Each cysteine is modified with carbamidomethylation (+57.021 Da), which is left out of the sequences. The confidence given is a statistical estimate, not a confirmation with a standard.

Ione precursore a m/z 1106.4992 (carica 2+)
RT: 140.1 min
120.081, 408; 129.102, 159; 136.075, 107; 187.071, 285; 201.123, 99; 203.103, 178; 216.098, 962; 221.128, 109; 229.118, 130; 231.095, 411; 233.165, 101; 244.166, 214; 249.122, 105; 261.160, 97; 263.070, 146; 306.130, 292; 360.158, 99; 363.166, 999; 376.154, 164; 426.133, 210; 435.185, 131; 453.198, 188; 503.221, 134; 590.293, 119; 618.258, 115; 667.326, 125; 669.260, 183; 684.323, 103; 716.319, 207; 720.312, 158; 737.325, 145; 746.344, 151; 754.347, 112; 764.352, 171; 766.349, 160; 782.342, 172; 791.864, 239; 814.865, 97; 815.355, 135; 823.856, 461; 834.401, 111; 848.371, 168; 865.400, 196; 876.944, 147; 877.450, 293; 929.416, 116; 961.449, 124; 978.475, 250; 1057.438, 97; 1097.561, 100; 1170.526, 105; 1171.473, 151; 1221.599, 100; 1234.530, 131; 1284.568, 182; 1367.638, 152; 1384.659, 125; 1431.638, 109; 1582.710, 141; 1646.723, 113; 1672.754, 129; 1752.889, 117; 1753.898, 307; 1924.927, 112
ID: TNFLNM[Oxidation]QIDKYM[Oxidation]DLFTEG (99%)
Elemental formula: C97H146N22O33S2; Calculated monoisotopic mass: 2210.9864 Da; Mass error: -1.2 ppm; Explained intensity: 59%; Protein's organism: Saccharomyces cerevisiae; Neutral mass: 2210.984 Da; Order not shown by the fragments: T1-N2, L4-N5, Q7-I8, D9-K10, T16-G18
Assigned peaks: {"y3+": 306.130, "y4+": 453.198, "y10+": 1234.530, "b2+": 216.098, "b3+": 363.166, "b5+": 590.293, "b6+": 737.325, "b8+": 978.475, "b10+": 1221.599, "b11+": 1384.659, "b12++": 766.349, "b13+": 1646.723, "b13++": 823.856, "y2-H2O+": 187.071, "y4-H2O+": 435.185, "y10-CH4SO+": 1170.526, "y14-CH4SO+": 1672.754, "b8-NH3+": 961.449, "b11-NH3+": 1367.638, "b11-NH3++": 684.323, "b13-CH4SO+": 1582.710, "b13-H2O++": 814.865, "b13-NH3++": 815.355, "internal ID-CO": 201.123, "internal FT-CO": 221.128, "internal ID": 229.118, "internal FL-CO": 233.165, "internal FT": 249.122, "internal FL": 261.160, "internal M[Oxidation]D": 263.070, "internal M[Oxidation]DL": 376.154, "internal YM[Oxidation]D": 426.133, "imm. F": 120.081, "imm. Y": 136.075}

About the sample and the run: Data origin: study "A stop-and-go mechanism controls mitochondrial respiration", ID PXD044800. In terms of species, the sample is from Saccharomyces cerevisiae. Enzyme: trypsin. Tandem mass spectra were obtained on Orbitrap Exploris 480.